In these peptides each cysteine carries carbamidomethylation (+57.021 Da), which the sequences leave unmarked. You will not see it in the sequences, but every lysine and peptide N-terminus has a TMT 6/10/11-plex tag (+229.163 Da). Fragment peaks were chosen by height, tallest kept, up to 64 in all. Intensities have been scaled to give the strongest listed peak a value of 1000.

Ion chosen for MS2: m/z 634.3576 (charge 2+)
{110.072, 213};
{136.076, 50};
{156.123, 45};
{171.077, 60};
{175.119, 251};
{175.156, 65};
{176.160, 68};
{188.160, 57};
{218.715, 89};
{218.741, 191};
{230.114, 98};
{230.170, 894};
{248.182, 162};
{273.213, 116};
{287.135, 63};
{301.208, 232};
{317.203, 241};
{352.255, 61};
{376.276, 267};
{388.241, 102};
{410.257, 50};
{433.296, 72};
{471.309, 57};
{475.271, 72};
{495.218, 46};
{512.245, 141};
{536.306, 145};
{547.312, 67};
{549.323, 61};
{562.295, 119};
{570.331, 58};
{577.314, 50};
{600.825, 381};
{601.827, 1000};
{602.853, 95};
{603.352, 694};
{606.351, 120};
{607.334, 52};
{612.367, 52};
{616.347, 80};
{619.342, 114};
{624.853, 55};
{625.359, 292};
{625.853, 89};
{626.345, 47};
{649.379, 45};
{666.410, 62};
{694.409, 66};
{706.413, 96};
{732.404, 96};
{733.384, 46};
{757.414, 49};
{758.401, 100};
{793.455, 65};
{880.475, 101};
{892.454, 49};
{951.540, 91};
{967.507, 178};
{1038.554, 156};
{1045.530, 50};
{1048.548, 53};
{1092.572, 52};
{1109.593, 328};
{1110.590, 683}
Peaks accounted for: whole tag 230.170, a1 273.213, b1 301.208, y1 376.276, b2 388.241, b3 475.271, y2 536.306, b4 562.295, parent-H2O++ 625.359, parent-NH3++ 625.853, y4 706.413, b6 732.404, y5 793.455, y6 880.475, y7 967.507
Leading candidate: ASSSGLCK [confident]
Modified residues: only the fixed ones | Chemical formula: C47[13C]8H96N12[15N]2O17S | Monoisotopic mass: 1266.7008 Da | Share of listed intensity explained: 30% | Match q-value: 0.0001 | Protein: A-kinase anchor protein SPHKAP (Sphkap, P0C6C0) | Taxon: Rattus norvegicus | Order not shown by the fragments: G5-L6

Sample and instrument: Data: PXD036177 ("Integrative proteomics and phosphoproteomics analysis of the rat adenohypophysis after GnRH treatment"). The biological source of the sample is Rattus norvegicus. The sample: material: adenohypophysis; multiplexed conditions: negative control and GnRH (gonadorelin) treated. Digestion: trypsin. MS2 spectra: HCD, acquired on Q Exactive HF.